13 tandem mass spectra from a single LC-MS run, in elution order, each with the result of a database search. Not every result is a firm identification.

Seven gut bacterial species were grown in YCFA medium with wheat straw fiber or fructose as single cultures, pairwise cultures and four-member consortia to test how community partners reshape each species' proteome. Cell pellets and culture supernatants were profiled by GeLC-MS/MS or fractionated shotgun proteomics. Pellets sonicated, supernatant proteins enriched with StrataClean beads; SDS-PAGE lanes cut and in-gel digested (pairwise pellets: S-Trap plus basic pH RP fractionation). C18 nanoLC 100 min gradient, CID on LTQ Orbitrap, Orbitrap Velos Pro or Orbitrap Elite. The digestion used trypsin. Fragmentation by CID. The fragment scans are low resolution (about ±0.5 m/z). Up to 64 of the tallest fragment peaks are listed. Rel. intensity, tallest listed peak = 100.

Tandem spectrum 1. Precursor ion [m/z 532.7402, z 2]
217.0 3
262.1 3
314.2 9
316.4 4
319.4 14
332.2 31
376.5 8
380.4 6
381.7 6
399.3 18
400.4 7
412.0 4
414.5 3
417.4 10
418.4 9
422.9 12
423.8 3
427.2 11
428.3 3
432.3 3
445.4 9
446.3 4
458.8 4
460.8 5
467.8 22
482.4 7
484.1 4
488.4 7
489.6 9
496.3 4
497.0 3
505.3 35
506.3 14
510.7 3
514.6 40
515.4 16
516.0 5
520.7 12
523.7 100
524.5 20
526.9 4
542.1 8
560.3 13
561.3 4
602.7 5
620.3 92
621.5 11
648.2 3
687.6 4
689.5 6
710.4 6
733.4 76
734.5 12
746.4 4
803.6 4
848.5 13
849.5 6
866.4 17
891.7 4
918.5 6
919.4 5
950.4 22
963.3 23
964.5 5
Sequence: TN[+0.9840]DIDSVGDK, very high
Organism: Butyrivibrio fibrisolvens; Residues the ladder does not order: S6-V7
Fragment annotation:
523.7  precursor-H2O²⁺
620.3  y(6)
733.4  y(7)
505.3  y(5)
332.2  b(3)
319.4  y(3)
506.3  y(5) iso1
848.5  y(8)
560.3  b(5)
734.5  y(7) iso1
427.2  b(4)-H2O
621.5  y(6) iso1
417.4  a(4)
445.4  b(4)
314.2  b(3)-H2O
482.4  y(9)²⁺
488.4  y(5)-NH3
849.5  y(8) iso1
918.5  b(9)
746.4  b(7)
803.6  b(8)
561.3  b(5) iso1
217.0  b(2)
262.1  y(2)

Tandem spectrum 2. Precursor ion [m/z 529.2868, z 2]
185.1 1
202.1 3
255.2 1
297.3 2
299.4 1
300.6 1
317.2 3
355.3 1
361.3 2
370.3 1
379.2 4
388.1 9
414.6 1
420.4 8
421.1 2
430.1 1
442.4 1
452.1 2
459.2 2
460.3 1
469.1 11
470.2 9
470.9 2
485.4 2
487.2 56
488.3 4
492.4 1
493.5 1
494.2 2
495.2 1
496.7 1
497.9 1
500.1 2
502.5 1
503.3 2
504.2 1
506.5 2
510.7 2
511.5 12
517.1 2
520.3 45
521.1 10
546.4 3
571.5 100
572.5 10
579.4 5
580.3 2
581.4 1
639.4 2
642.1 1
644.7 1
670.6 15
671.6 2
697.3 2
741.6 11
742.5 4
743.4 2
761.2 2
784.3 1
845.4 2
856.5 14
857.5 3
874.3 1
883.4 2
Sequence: NSN[+0.9840]AVPISVR, very high
Organism: Butyrivibrio fibrisolvens; Residues the ladder does not order: N1-S2, P6-I7, S8-R10
Fragment annotation:
571.5  y(5)
487.2  b(5)
520.3  precursor-H2O²⁺
670.6  y(6)
856.5  y(8)
469.1  b(5)-H2O
741.6  y(7)
572.5  y(5) iso1
388.1  b(4)
488.3  b(5) iso1
742.5  y(7) iso1
857.5  y(8) iso1
202.1  b(2)
317.2  b(3)
361.3  y(3)
671.6  y(6) iso1
697.3  b(7)

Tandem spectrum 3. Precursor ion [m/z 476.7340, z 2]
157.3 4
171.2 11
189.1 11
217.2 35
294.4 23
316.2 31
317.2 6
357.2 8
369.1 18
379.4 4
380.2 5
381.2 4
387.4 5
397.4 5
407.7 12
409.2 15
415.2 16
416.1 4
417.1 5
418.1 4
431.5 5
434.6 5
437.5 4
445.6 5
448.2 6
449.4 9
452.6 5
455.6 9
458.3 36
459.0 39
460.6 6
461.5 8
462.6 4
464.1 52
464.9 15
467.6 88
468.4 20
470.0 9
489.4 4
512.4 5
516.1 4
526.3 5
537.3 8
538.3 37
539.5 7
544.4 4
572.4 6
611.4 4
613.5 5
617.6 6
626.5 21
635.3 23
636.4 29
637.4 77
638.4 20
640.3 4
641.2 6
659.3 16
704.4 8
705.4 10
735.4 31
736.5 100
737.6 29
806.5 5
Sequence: TDVVEN[+0.9840]FK, very high
Organism: Butyrivibrio fibrisolvens; Residues the ladder does not order: T1-D2
Fragment annotation:
736.5  y(6)
467.6  precursor-H2O²⁺
637.4  y(5)
538.3  y(4)
217.2  b(2)
316.2  b(3)
737.6  y(6) iso1
294.4  y(2)
638.4  y(5) iso1
659.3  b(6)
415.2  b(4)
409.2  y(3)
189.1  a(2)
539.5  y(4) iso1
641.2  b(6)-H2O
397.4  b(4)-H2O
526.3  b(5)-H2O
806.5  b(7)
544.4  b(5)
416.1  b(4) iso1

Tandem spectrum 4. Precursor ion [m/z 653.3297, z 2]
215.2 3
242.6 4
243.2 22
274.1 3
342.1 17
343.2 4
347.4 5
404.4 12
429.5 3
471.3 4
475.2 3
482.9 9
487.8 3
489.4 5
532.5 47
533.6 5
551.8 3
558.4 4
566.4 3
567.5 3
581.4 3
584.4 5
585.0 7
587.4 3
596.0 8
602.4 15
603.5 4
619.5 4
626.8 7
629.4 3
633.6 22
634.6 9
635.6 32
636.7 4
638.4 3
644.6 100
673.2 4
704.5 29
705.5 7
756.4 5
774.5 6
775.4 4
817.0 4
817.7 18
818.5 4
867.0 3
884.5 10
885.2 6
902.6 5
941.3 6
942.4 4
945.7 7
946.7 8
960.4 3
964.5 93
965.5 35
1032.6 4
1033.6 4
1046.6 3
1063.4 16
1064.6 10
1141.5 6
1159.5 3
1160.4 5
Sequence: DGTSQLATGAGSLK, high
Organism: Butyrivibrio fibrisolvens; Residues the ladder does not order: G9-A10, L13-K14
Fragment annotation:
644.6  precursor-H2O²⁺
532.5  y(6)
704.5  y(8)
633.6  y(7)
243.2  y(2)-NH3
817.7  y(9)
602.4  b(6)
404.4  y(4)
884.5  b(10)-H2O
634.6  y(7) iso1
596.0  y(13)²⁺
705.5  y(8) iso1
945.7  y(10)
774.5  b(8)
902.6  b(10)
584.4  b(6)-H2O
489.4  b(5)
533.6  y(6) iso1
756.4  b(8)-H2O
347.4  y(3)
471.3  b(5)-H2O
775.4  b(8) iso1
603.5  b(6) iso1
1032.6  y(11)
818.5  y(9) iso1
1046.6  b(12)
567.5  y(12)²⁺

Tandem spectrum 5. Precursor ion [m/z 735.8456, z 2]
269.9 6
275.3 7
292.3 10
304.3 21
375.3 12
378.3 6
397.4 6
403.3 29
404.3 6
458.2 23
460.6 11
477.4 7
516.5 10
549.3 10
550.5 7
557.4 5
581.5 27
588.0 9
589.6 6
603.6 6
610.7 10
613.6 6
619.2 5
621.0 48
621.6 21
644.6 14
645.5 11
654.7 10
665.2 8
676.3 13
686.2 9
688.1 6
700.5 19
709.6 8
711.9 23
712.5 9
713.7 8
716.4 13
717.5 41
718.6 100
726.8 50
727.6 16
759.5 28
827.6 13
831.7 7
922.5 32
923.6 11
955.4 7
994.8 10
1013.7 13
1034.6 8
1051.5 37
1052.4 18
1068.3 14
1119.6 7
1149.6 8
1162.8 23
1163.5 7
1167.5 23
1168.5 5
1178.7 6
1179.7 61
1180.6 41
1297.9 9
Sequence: YQQQ[+0.9840]YDQIVER, high
Organism: Butyrivibrio fibrisolvens; Residues the ladder does not order: E10-R11
Fragment annotation:
1179.7  y(9)
726.8  precursor-H2O²⁺
1180.6  y(9) iso1
1051.5  y(8)
922.5  y(7)
403.3  y(3) or b(3)-NH3
759.5  y(6)
1167.5  b(9)
304.3  y(2)
1052.4  y(8) iso1
644.6  y(5)
1068.3  b(8)
827.6  b(6)
923.6  y(7) iso1
292.3  b(2)
549.3  b(4)
654.7  y(10)²⁺
516.5  y(4)
712.5  b(5)
1034.6  y(8)-NH3
1149.6  b(9)-H2O
955.4  b(7)
275.3  b(2)-NH3
1168.5  b(9) iso1

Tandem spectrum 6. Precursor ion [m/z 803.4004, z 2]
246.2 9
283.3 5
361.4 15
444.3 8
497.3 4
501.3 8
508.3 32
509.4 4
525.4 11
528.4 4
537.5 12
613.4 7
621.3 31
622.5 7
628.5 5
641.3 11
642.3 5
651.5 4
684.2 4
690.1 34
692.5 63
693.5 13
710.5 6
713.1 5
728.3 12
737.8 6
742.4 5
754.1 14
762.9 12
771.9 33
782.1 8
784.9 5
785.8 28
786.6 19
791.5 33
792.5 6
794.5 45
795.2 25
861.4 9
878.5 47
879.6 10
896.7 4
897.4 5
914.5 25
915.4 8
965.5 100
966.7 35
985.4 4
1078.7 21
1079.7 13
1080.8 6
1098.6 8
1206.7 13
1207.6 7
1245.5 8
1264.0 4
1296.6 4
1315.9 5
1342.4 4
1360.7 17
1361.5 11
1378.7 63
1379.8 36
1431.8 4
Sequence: VQN[+0.9840]GQISSVALM[+15.9949]DAR, high; VQNGQ[+0.9840]ISSVALM[+15.9949]DAR, very low
Organism: Butyrivibrio fibrisolvens; Residues the ladder does not order: N3-G4
Fragment annotation (best match):
965.5  y(9)
692.5  y(6)
1378.7  y(13)
878.5  y(8)
794.5  precursor-H2O²⁺
1379.8  y(13) iso1
966.7  y(9) iso1
690.1  y(13)²⁺
791.5  y(7)
508.3  y(4)
621.3  y(5)
914.5  b(9)
1078.7  y(10)
1360.7  b(13)
361.4  y(3)
754.1  y(14)²⁺
1079.7  y(10) iso1
693.5  y(6) iso1
1206.7  y(11)
728.3  b(7)
641.3  b(6)
879.6  y(8) iso1
861.4  y(8)-NH3
246.2  y(2)
1098.6  b(11)
915.4  b(9) iso1
1207.6  y(11) iso1
613.4  a(6)
622.5  y(5) iso1
710.5  b(7)-H2O
792.5  y(7) iso1
642.3  b(6) iso1
528.4  b(5)
1431.8  b(14)
509.4  y(4) iso1

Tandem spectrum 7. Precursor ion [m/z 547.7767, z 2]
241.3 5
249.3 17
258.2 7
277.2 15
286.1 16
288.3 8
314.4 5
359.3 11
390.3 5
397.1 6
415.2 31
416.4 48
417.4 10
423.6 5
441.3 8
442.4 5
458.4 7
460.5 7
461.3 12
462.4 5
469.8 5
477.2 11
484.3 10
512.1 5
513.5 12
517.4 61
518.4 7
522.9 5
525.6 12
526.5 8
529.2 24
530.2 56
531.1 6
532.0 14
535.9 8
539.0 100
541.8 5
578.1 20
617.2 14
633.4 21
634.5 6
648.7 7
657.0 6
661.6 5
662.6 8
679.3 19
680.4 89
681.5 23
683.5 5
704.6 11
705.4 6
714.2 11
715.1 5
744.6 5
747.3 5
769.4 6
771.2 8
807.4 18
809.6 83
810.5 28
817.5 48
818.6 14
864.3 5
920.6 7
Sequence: N[+0.9840]GLEYTGALR, very high
Organism: Butyrivibrio fibrisolvens; Residues the ladder does not order: N1-L3
Fragment annotation:
539.0  precursor-H2O²⁺
680.4  y(6)
809.6  y(7)
517.4  y(5)
416.4  y(4)
415.2  b(4)
810.5  y(7) iso1
681.5  y(6) iso1
679.3  b(6)
807.4  b(8)
286.1  b(3)
359.3  y(3)
417.4  y(4) iso1
288.3  y(2)
258.2  a(3)
518.4  y(5) iso1
920.6  b(9)
397.1  b(4)-H2O

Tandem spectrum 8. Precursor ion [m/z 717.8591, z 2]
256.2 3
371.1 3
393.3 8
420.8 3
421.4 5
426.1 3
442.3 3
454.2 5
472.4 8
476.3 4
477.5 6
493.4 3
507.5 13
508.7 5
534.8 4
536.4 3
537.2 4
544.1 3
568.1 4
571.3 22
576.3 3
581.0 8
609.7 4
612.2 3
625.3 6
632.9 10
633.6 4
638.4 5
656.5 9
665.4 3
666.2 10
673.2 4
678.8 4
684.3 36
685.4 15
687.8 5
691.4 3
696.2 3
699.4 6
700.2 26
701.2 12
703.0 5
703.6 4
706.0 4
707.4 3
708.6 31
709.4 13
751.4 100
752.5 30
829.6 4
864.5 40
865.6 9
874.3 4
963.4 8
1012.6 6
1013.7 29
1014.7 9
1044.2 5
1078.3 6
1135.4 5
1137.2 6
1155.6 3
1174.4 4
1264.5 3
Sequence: AVEGN[+0.9840]VIPFDSSAK, very high
Organism: Butyrivibrio fibrisolvens; Residues the ladder does not order: A1-V2, E3-N5, P8-F9, D10-K14
Fragment annotation:
751.4  y(7)
864.5  y(8)
684.3  b(7)
708.6  precursor-H2O²⁺
752.5  y(7) iso1
571.3  b(6)
685.4  b(7) iso1
507.5  y(5)
666.2  b(7)-H2O
632.9  y(12)²⁺
865.6  y(8) iso1
656.5  a(7)
963.4  y(9)
472.4  b(5)
454.2  b(5)-H2O
508.7  y(5) iso1

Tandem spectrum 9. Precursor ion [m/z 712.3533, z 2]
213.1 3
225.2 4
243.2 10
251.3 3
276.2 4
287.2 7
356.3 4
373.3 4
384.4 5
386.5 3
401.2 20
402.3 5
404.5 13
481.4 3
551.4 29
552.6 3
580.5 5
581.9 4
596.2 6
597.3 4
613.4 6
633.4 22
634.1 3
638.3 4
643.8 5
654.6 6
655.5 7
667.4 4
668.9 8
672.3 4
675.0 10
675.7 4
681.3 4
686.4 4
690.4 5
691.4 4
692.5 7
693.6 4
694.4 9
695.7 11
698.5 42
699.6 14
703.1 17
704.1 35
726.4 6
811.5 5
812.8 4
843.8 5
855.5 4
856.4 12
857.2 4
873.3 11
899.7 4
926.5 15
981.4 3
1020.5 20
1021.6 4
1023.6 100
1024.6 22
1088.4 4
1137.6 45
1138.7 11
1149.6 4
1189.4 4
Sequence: SAQNPDIFFQTR, very high
Organism: Butyrivibrio fibrisolvens; Residues the ladder does not order: T11-R12
Fragment annotation:
1023.6  y(8)
1137.6  y(9)
698.5  y(5)
551.4  y(4)
1024.6  y(8) iso1
633.4  y(10)²⁺
401.2  b(4)
1020.5  b(9)
926.5  y(7)
699.6  y(5) iso1
404.5  y(3)
856.4  b(8)-NH3
1138.7  y(9) iso1
873.3  b(8)
668.9  y(11)²⁺
287.2  b(3)
596.2  b(6)-NH3
726.4  b(7)
613.4  b(6)
402.3  b(4) iso1
811.5  y(6)
855.5  b(8)-H2O
373.3  a(4)
276.2  y(2)
857.2  b(8)-NH3 iso1
1021.6  b(9) iso1
481.4  b(5)-NH3

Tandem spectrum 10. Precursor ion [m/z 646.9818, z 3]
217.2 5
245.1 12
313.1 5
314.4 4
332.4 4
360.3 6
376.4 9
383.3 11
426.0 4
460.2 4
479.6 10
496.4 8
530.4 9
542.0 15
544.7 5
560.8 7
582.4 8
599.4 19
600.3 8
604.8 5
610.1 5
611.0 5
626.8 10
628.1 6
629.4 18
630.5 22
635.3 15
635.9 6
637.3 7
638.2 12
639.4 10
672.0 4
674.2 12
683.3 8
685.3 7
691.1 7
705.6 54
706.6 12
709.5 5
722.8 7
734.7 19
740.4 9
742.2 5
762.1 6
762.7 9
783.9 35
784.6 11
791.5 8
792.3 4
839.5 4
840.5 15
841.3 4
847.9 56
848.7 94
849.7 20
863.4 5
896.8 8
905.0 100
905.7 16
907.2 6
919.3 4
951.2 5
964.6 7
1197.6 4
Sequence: DEN[+0.9840]GLVIDYKVEGDFPK, very high
Organism: Butyrivibrio fibrisolvens; Residues the ladder does not order: D1-E2, V11-F15, P16-K17
Fragment annotation:
848.7  b(15)²⁺
847.9  y(15)²⁺
705.6  y(12)²⁺
599.4  y(10)²⁺
629.4  b(6)
542.0  y(9)²⁺
245.1  b(2)
530.4  b(5)
791.5  y(7)
360.3  b(3)
762.1  y(13)²⁺
742.2  b(7)
217.2  a(2)
1197.6  y(10)
460.2  y(8)²⁺
792.3  y(7) iso1

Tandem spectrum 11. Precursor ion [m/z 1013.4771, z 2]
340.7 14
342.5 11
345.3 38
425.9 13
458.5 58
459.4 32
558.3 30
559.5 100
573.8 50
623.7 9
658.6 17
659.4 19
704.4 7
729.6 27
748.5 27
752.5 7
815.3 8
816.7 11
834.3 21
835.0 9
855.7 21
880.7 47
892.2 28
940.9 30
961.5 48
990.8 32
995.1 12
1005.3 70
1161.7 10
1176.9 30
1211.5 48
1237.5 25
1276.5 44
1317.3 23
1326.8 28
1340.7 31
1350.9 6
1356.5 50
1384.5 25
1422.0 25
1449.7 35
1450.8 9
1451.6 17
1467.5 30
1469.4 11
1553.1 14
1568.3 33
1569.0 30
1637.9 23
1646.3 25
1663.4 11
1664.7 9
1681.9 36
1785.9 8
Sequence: N[+0.9840]QWQQEGFDYAVTLPTK, low; NQ[+0.9840]WQQEGFDYAVTLPTK, very low; NQWQ[+0.9840]QEGFDYAVTLPTK, very low; NQWQQ[+0.9840]EGFDYAVTLPTK, very low
Organism: Butyrivibrio fibrisolvens
Fragment annotation (best match):
559.5  y(5)
458.5  y(4)
1211.5  y(11)
345.3  y(3)
1681.9  b(14)
1449.7  b(12)-H2O
1340.7  y(12)
1569.0  b(13)
558.3  b(4)
1467.5  b(12)
892.2  y(15)²⁺
729.6  y(7)
658.6  y(6)
1450.8  b(12)-H2O iso1
1664.7  b(14)-NH3
815.3  b(6)
1350.9  b(11)-H2O

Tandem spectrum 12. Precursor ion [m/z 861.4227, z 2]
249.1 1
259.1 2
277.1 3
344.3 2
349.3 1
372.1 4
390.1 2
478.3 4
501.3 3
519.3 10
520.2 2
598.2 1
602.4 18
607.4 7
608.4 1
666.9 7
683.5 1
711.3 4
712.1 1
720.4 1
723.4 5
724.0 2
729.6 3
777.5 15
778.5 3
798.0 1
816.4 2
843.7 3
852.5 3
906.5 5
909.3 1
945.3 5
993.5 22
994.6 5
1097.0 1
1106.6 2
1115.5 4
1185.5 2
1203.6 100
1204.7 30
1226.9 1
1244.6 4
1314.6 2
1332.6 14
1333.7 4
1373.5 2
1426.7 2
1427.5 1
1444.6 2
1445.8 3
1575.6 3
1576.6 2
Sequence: EFIQ[+0.9840]PISEGIEEAMK, very high
Organism: Butyrivibrio fibrisolvens; Residues the ladder does not order: E1-F2, A13-K15
Fragment annotation:
1203.6  y(11)
1204.7  y(11) iso1
993.5  y(9)
602.4  y(11)²⁺
777.5  y(7)
1332.6  y(12)
519.3  b(4)
607.4  y(5)
666.9  y(12)²⁺
906.5  y(8)
723.4  y(13)²⁺
994.6  y(9) iso1
945.3  b(8)
711.3  b(6)-H2O
1333.7  y(12) iso1
1244.6  b(11)
478.3  y(4)
372.1  b(3)-H2O
1115.5  b(10)
729.6  b(6)
852.5  precursor-H2O²⁺
501.3  b(4)-H2O
1445.8  y(13)
277.1  b(2)
778.5  y(7) iso1
1106.6  y(10)
1373.5  b(12)
1426.7  b(13)-H2O
816.4  b(7)
520.2  b(4) iso1
608.4  y(5) iso1
720.4  y(6)
712.1  b(6)-H2O iso1
1427.5  b(13)-H2O iso1
349.3  y(3)

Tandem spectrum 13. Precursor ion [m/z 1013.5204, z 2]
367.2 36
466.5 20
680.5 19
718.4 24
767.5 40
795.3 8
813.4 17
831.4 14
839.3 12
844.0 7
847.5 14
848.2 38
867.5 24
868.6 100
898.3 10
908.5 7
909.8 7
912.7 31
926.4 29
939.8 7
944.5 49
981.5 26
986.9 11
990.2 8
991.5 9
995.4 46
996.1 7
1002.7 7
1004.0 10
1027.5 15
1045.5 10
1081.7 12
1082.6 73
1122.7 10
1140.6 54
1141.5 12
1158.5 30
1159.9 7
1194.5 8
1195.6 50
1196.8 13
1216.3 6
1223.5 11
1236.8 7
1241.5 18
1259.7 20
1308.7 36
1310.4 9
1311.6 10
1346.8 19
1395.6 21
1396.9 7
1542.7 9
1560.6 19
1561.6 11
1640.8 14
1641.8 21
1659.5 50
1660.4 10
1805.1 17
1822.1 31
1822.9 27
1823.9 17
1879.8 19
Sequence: DSEPTTSILTITSN[+0.9840]VVYGK, high
Residues the ladder does not order: D1-S2, P4-T6, N14-V15, Y17-G18
Fragment annotation:
868.6  y(8)
1082.6  y(10)
1140.6  b(11)-H2O
1195.6  y(11)
944.5  b(9)
767.5  y(7)
848.2  y(16)²⁺
367.2  y(3)
1308.7  y(12)
912.7  y(17)²⁺
1158.5  b(11)
926.4  b(9)-H2O
981.5  y(9)
718.4  b(7)
1395.6  y(13)
1641.8  b(16)-H2O
1259.7  b(12)
466.5  y(4)
1346.8  b(13)
1879.8  b(18)
680.5  y(6)
1560.6  b(15)
1241.5  b(12)-H2O
813.4  b(8)-H2O
1805.1  b(17)-H2O
1027.5  b(10)-H2O
831.4  b(8)
1196.8  y(11) iso1
1141.5  b(11)-H2O iso1
1561.6  b(15) iso1
1045.5  b(10)
1542.7  b(15)-H2O